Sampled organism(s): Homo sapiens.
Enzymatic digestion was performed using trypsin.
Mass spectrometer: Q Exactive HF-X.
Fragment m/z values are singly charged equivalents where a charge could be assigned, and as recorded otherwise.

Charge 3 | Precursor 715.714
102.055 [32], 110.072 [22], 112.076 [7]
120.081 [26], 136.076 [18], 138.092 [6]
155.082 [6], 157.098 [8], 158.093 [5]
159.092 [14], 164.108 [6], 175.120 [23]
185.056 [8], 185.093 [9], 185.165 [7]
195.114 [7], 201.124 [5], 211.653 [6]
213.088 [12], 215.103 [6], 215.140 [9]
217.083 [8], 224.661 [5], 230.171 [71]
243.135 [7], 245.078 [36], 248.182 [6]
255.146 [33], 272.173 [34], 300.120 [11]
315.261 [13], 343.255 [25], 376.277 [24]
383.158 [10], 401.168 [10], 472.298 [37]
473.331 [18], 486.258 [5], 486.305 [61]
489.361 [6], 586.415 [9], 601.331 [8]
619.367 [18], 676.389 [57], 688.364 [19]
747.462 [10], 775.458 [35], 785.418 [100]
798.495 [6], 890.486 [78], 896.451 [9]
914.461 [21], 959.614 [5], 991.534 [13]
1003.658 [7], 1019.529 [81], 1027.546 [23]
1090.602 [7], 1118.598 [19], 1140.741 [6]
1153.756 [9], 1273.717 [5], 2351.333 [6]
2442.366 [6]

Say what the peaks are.
102.06	imm E
120.08	imm F
157.10	int(GV)
158.09	y1-NH3
175.12	y1
185.09	int(PS)
215.10	int(VD)
215.14	int(TL)
217.08	int(DT)
230.17	whole tag
243.14	int(IE)
245.08	int(DE)
255.15	y2-NH3
272.17	y2
300.12	int(PSD)
315.26	a1
343.26	b1
401.17	int(GVDE)
472.30	b2
486.31	y4
601.33	y5
619.37	b3
676.39	b4
688.36	y6
747.46	a5
775.46	b5
785.42	y7
890.49	b6
896.45	y8-H2O
914.46	y8
991.53	a7
1019.53	b7
1027.55	y9
1090.60	a8
1118.60	b8

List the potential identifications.
(+229.16)-IEFGVDEVIEPSDTLPR
Conf.: confident, 99%

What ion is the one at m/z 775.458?
The ion at m/z 775.458 is b5, corresponding to the first 5 residues (IEFGV), charge 1+.

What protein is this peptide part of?
Ubiquitin carboxyl-terminal hydrolase 10 (USP10, Q14694), residues 57 to 73.

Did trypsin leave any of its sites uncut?
Count: 0.